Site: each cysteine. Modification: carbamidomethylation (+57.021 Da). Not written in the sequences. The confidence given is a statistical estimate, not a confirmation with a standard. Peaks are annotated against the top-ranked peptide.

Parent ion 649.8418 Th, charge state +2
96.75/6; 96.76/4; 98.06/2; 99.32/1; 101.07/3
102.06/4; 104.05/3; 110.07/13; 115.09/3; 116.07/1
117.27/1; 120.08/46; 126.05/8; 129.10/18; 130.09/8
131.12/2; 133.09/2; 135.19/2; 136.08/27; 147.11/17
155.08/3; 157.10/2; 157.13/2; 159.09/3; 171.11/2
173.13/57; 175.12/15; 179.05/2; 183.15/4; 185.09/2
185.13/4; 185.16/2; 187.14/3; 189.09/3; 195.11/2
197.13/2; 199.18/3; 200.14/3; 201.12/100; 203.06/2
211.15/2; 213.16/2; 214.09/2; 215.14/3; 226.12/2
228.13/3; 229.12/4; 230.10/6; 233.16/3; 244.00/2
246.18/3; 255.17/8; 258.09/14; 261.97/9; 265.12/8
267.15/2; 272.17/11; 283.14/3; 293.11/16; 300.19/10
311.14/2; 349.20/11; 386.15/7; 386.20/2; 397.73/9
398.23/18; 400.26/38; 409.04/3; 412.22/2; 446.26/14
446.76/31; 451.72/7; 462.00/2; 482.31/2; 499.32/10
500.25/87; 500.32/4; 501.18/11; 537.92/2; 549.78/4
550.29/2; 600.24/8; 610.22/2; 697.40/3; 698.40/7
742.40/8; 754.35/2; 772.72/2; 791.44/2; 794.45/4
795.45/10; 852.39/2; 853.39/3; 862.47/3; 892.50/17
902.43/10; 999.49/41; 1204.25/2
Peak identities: y1+ at 147.11; y2+ at 246.18; y4+ at 400.26; y5+ at 499.32; y7+ at 742.40; y8+ at 902.43; y8++ at 451.72; y9+ at 999.49; y9++ at 500.25; y10++ at 549.78; b2+ at 201.12; b3+ at 300.19; y1-H2O+ at 129.10; y1-NH3+ at 130.09; a2+ at 173.13; internal PG at 155.08; internal GV at 157.10; internal LV-CO at 185.16; internal VP at 197.13; internal LV at 213.16; internal PC-CO at 230.10; internal PC at 258.09; internal PCQ at 386.15; internal PCQD at 501.18; internal PCQDV at 600.24; imm. Q at 101.07
Peptide: SLVPCQDVPGVK
Confidence in the match: 0.99
Also possible: nothing close
Elemental formula: C56H95N15O18S | Calculated monoisotopic mass: 1297.6700 Da | Matched intensity: 54% | Bonds covered: 8 of 11 | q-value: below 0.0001 | Residues the ladder does not order: S1-L2, Q6-D7, P9-G10

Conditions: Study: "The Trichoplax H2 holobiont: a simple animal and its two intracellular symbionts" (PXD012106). The sample analysed here came from Trichoplax sp. H2. Conditions of this sample: material: whole animals. Enzymatic digestion was performed using trypsin. Precursors were fragmented using HCD; instrument: Q Exactive.